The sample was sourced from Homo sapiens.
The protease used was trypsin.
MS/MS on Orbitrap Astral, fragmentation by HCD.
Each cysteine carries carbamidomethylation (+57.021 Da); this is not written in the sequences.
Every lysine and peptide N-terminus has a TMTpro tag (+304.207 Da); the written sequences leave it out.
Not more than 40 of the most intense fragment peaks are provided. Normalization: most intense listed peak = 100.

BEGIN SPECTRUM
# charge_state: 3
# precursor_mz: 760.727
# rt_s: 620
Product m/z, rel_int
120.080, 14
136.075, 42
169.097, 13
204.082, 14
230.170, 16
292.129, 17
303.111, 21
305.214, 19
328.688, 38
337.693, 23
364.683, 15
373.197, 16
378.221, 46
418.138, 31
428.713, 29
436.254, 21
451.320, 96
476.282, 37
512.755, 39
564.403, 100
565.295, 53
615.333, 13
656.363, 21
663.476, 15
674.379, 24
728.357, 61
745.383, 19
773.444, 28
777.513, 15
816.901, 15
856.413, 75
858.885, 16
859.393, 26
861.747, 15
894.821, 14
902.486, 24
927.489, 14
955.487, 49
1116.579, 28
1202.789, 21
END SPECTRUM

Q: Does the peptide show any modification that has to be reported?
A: No, nothing to report.

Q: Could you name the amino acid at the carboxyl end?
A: It is lysine (K).

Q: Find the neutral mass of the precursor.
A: Subtract 1.00728 from the m/z and multiply the result by 3: 2279.159 Da.

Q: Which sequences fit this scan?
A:
- MEYQVCAADMNVLK	0.99

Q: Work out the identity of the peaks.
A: 451.320 y1; 564.403 y2; 663.476 y3; 777.513 y4; 436.254 b1; 565.295 b2; 728.357 b3; 856.413 b4; 955.487 b5; 927.489 a5; 292.129 int(YQ); 303.111 int(CAA); 418.138 int(CAAD); 136.075 Y immonium; 305.214 whole tag

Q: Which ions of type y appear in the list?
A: y1, y2, y3 and y4.

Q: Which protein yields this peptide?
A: Threonine synthase-like 1 (THNSL1, Q8IYQ7), residues 718 to 731.

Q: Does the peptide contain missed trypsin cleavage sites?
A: No.

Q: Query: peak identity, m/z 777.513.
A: Peak at m/z 777.513, assigned y4: the last 4 residues (NVLK), charge 1+.